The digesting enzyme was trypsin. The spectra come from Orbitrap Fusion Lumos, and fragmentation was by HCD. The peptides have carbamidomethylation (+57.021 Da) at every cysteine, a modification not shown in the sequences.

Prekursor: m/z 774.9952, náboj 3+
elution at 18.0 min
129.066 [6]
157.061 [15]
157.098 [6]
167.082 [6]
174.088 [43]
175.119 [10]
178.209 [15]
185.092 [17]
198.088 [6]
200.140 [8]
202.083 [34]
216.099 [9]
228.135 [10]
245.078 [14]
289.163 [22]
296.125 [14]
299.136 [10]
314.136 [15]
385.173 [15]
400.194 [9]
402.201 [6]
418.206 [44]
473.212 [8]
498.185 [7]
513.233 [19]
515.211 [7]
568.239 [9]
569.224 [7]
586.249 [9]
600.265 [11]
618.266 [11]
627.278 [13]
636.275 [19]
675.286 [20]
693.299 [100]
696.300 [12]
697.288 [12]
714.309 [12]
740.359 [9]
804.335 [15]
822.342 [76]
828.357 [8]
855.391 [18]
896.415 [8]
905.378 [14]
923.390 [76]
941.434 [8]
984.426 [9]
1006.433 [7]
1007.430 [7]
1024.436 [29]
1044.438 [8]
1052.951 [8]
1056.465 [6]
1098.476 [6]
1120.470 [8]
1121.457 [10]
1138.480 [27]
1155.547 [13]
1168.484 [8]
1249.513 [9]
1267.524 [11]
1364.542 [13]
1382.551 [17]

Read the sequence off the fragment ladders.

Taking the precursor at m/z 774.9952 with its charge of 3+, we get a neutral mass of 2321.964 Da.

Start at 19.018 (water plus a proton) and follow the y series from the C-terminus:
y1 175.119: +156.101 = R
y2 289.163: +114.044 = N
y3 418.206: +129.043 = E
y 636.275: +218.069 = a mass that would fit A + M(+15.99), or M + S
y 693.299: +57.024 = G
y 822.342: +129.043 = E
y 923.390: +101.048 = T
y 1024.436: +101.046 = T
y 1138.480: +114.044 = N
y 1267.524: +129.044 = E
y 1382.551: +115.027 = D
Taking the last y ion from MH+ leaves 940.42 = a stretch of undetermined residues

b ladder (N-terminus first), start = proton (1.007):
b2 202.083: +201.076 = a mass that would fit N + S
b3 299.136: +97.053 = P
b5 515.211: +216.075 = a mass that would fit D + T, or E + S
b6 586.249: +71.038 = A
b7 714.309: +128.060 = Q
b8 828.357: +114.048 = N
b9 941.434: +113.077 = L/I
b10 1056.465: +115.031 = D

These steps get as far as (201.076 Da)P(216.075 Da)AQNLDENTTEG(218.069 Da)ENR, leaving the gaps open. Leu and Ile weigh the same, so both are written L.

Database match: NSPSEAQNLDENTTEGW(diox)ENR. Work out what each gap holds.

NS accounts for the 201.076 gap (calc. 201.075).
SE accounts for the 216.075 gap (calc. 216.075).
W(diox) accounts for the 218.069 gap (calc. 218.069).
The peptide's calculated mass is 2321.963 Da.

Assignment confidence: 90%
Ion assignments: y5 693.299, y6 822.342, y7 923.390, y3 418.206, a2 174.088, b2 202.083, y8 1024.436, y9 1138.480, y2 289.163, y5-H2O 675.286, internal PSEAQ 513.233, y4 636.275, y11 1382.551, internal SP 185.092, internal PSEA 385.173, y6-H2O 804.335, internal PSE 314.136, y7-H2O 905.378, internal DE 245.078, internal PSE-H2O 296.125, y11-H2O 1364.542, internal PSEAQN 627.278, b7-H2O 696.300, b7-NH3 697.288, b7 714.309, y10 1267.524, y4-H2O 618.266, y9-NH3 1121.457, y1 175.119, internal NL 228.135, b3 299.136, y3-H2O 400.194, b6-H2O 568.239, b6 586.249, y10-H2O 1249.513, internal NT 216.099, b9 941.434, y9-H2O 1120.470, b8 828.357, b11-NH3 1168.484, internal NL-CO 200.140, y18-NH3^2 1052.951, y8-H2O isotope 1007.430, b6-NH3 569.224, y8-H2O 1006.433, b5 515.211, b5-NH3 498.185, internal SP-CO 157.098, b10 1056.465, internal SP-H2O 167.082, internal NT-H2O 198.088